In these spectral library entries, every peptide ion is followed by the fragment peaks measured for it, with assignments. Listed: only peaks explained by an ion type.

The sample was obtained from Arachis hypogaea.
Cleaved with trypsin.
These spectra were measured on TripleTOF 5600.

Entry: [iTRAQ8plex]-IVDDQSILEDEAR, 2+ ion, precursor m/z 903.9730
175.12 6 y1
246.16 8 y2
375.20 15 y3
390.30 6 a1
418.30 32 b1
490.22 8 y4
517.36 13 b2
632.38 12 b3
747.43 6 b4
932.47 5 y8
1060.51 6 y9
1175.56 14 y10
1290.61 8 y11
1389.63 14 y12
1806.95 100 p
Probability: 99%

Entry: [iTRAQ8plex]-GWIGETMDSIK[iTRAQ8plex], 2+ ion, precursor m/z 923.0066
305.21 43 whole tag
362.23 63 b1
451.32 100 y1
520.32 61 a2
548.31 67 b2
633.41 24 a3
651.44 30 y3
661.39 43 b3
718.42 18 b4
847.45 53 b5
914.48 24 p-NH3²⁺
1079.55 21 b7
1166.58 18 y8-H2O
1184.60 26 y8
1194.55 24 b8
1297.69 25 y9
1483.80 21 y10
Probability: 99%